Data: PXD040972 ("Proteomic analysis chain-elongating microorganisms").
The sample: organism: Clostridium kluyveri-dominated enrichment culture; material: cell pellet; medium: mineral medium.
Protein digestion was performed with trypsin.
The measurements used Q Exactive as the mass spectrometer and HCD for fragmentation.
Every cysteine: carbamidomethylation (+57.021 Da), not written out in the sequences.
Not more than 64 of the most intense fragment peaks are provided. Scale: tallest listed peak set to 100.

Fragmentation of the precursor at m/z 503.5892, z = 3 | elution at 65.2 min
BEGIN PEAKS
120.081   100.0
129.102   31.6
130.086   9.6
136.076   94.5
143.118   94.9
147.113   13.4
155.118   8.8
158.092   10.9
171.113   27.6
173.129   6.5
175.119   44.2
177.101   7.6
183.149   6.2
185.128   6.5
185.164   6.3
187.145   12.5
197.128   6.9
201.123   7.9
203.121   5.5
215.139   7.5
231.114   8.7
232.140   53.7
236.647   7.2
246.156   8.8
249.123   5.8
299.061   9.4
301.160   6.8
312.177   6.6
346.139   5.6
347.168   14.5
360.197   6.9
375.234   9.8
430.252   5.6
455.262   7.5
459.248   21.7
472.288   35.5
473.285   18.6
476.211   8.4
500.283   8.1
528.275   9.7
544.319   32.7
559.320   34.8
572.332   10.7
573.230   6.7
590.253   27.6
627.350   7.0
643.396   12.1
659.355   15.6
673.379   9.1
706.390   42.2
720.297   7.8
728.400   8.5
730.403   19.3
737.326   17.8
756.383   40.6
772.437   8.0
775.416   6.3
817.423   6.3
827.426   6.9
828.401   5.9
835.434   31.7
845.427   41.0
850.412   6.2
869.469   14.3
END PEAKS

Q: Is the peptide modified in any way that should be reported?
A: Yes, specifically deamidation on N11.

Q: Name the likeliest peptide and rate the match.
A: KLGMTQIFNEN[Deamidated]GR (prob. 99%)

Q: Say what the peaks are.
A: y1 +R at 175.119, y2 +G at 232.140, y3 +N[Deamidated] at 347.168, y4 +E at 476.211, y5 +N at 590.253, y6 +F at 737.326, y7 +I at 850.412, b4 at 430.252, b6 +TQ at 659.355, b7 +I at 772.437, y1-NH3 at 158.092, y5-NH3 at 573.230, y6-NH3 at 720.297, imm(F) at 120.081

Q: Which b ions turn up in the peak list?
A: b4, b6 and b7.

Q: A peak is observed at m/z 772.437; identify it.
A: m/z 772.437 is assigned as b7, that is, the first 7 residues (KLGMTQI), charge 1+.

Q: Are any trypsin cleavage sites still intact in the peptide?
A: Missed after K1; count 1.

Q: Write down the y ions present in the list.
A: y1, y2, y3, y4, y5, y6 and y7.